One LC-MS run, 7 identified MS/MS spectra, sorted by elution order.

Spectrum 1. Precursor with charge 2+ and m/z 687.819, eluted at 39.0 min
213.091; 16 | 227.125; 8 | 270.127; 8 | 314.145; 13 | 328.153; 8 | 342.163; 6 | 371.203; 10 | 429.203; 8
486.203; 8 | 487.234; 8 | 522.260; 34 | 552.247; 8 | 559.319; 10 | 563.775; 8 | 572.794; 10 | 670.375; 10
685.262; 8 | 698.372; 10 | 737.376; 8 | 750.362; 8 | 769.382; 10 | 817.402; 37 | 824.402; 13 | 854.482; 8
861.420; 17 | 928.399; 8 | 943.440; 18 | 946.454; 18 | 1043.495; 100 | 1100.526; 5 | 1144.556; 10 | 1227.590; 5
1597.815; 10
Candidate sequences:
1) ETTPEEEAEIAR - 0.90
Peak assignments:
y5	559.319
y7	817.402
y8	946.454
y9	1043.495
y9 2+	522.260
y10	1144.556
b4	429.203
y10-H2O 2+	563.775
y11-H2O	1227.590
b2-H2O	213.091
int TPE	328.153

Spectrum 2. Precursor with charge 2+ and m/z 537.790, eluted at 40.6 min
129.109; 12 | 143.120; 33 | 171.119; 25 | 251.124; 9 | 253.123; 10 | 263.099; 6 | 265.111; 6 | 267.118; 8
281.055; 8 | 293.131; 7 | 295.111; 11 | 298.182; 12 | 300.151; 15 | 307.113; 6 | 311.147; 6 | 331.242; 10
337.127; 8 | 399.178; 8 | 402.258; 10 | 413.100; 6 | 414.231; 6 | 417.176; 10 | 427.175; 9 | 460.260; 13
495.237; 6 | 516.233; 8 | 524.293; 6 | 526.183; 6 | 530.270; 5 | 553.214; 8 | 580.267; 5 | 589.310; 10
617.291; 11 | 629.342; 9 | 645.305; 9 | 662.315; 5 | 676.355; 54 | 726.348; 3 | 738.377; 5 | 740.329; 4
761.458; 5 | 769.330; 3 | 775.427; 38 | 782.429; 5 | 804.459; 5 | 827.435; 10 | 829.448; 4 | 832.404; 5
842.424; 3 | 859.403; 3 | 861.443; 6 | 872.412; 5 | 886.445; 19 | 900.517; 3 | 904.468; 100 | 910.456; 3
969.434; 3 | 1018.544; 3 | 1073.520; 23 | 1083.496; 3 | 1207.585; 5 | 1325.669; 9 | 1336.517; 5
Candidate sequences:
1) AVEVSEEAIK - 0.90
Peak assignments:
y3	331.242
y5	589.310
y6	676.355
y7	775.427
y8	904.468
b3	300.151
y8-H2O	886.445
b7-H2O	726.348
b9-H2O	910.456
a2	143.120

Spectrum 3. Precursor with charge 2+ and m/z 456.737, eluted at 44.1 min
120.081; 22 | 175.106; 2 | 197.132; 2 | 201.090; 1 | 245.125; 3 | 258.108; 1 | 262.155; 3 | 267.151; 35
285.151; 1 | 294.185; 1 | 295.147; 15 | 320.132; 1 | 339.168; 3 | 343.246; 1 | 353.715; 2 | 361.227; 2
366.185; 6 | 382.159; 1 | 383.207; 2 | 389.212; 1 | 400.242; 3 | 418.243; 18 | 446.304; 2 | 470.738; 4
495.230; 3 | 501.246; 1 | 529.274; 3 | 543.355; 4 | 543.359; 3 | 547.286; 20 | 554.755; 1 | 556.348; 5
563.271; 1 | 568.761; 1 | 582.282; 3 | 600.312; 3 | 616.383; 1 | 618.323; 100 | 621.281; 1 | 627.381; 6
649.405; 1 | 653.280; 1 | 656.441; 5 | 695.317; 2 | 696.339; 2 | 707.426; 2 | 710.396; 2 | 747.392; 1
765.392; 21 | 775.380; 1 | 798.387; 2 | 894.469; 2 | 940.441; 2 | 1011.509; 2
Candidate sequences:
1) FFAEGVSR - 0.99
Peak assignments:
y2	262.155
y3	361.227
y4	418.243
y5	547.286
y6	618.323
y7	765.392
y7 2+	383.207
b2	295.147
b3	366.185
b4	495.230
y2-NH3	245.125
y5-H2O	529.274
y6-H2O	600.312
y7-H2O	747.392
a2	267.151
int AE	201.090
imm F	120.081

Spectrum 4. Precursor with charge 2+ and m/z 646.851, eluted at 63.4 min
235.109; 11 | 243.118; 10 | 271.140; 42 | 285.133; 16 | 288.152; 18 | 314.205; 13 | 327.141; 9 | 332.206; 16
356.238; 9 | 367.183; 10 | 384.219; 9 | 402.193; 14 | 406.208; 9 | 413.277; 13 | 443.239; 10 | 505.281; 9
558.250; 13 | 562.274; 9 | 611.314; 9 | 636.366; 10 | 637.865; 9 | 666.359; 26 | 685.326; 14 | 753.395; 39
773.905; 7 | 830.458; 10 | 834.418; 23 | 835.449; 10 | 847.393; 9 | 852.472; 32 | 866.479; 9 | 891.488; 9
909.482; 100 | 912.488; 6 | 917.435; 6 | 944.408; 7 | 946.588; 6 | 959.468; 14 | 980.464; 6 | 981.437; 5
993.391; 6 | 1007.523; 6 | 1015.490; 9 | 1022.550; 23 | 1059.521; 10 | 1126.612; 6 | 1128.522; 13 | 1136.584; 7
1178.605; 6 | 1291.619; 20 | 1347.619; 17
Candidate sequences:
1) GVNIGVSTYNIR - 0.99
Peak assignments:
y5	666.359
y6	753.395
y7	852.472
y8	909.482
y9	1022.550
y10	1136.584
b3	271.140
b4	384.219

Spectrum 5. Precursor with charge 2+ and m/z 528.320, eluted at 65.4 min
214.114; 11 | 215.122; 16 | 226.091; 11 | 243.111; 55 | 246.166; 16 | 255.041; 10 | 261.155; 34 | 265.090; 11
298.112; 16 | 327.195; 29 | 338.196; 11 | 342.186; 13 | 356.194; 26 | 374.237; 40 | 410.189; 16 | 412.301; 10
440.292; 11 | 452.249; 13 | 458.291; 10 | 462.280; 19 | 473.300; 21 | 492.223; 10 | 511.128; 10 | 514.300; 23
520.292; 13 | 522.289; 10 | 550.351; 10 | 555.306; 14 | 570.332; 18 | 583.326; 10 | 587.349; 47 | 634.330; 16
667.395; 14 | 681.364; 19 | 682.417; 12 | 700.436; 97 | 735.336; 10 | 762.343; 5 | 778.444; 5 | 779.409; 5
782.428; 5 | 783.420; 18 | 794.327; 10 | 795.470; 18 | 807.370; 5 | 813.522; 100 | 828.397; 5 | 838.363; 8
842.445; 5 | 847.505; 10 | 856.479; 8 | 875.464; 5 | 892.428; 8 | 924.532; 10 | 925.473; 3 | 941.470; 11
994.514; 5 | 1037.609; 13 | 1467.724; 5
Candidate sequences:
1) GGQLLNVLNK - 0.99
Peak assignments:
y2	261.155
y3	374.237
y4	473.300
y5	587.349
y6	700.436
y7	813.522
b3	243.111
b4	356.194
b6	583.326
b8	795.470
y5-NH3	570.332
b5-NH3	452.249
b8-NH3	778.444

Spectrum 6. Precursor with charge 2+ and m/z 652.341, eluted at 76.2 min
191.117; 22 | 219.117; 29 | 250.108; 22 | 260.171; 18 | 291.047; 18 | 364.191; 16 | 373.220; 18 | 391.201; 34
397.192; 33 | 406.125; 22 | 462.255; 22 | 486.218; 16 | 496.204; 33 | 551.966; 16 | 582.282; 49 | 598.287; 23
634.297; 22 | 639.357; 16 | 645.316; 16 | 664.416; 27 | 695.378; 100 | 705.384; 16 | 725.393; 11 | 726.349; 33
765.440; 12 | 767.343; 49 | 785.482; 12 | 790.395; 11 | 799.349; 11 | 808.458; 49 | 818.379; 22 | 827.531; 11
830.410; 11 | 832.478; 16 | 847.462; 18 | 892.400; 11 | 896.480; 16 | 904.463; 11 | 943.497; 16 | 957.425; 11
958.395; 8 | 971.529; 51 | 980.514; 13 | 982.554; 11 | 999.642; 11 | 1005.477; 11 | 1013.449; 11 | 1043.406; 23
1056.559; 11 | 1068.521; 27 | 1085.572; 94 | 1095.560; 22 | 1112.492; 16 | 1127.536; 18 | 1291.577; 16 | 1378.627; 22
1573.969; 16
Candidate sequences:
1) AFNYLLNAYSK - 0.99
Peak assignments:
y6	695.378
y7	808.458
y8	971.529
y9	1085.572
b2	219.117
int NYL	391.201

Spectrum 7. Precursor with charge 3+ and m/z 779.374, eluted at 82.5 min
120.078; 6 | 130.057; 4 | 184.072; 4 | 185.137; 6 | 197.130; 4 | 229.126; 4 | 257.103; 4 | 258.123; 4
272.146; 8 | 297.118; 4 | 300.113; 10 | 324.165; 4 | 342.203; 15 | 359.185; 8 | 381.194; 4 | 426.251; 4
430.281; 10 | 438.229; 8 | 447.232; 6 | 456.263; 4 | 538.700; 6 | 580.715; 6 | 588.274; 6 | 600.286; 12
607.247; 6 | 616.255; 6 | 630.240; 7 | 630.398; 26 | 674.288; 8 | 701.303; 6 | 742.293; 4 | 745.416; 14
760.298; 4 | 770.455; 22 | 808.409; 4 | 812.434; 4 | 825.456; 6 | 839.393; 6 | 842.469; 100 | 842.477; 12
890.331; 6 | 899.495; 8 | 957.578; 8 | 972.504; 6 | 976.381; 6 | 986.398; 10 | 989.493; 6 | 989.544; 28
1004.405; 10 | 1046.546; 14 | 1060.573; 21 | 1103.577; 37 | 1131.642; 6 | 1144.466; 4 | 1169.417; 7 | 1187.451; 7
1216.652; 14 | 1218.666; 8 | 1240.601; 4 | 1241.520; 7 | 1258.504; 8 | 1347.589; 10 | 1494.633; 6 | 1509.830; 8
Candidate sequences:
1) EVSHM[Oxidation]C[Carbamidomethyl]PFNSAAFPDSLAIAR - 0.90
Peak assignments:
y4	430.281
y6	630.398
y7	745.416
y8	842.469
y9	989.544
y10	1060.573
y11	1131.642
y12	1218.666
b8	1004.405
b12 2+	674.288
b13	1494.633
y2-NH3	229.126
y8-NH3	825.456
y9-NH3	972.504
b8-H2O	986.398
b10-H2O	1187.451
b11-H2O	1258.504
b11-NH3 2+	630.240
imm F	120.078

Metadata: Sample: Arabidopsis thaliana. The study asks how the hormone abscisic acid (ABA) stabilizes its receptor PYL8 by affecting the assembly of CRL4-CDDD E3 ubiquitin ligase complexes and their association with the COP9 signalosome (CSN) in Arabidopsis. Proteomic analysis was used to identify proteins associated with these complexes. Digested with trypsin. Instrument of acquisition: TripleTOF 5600.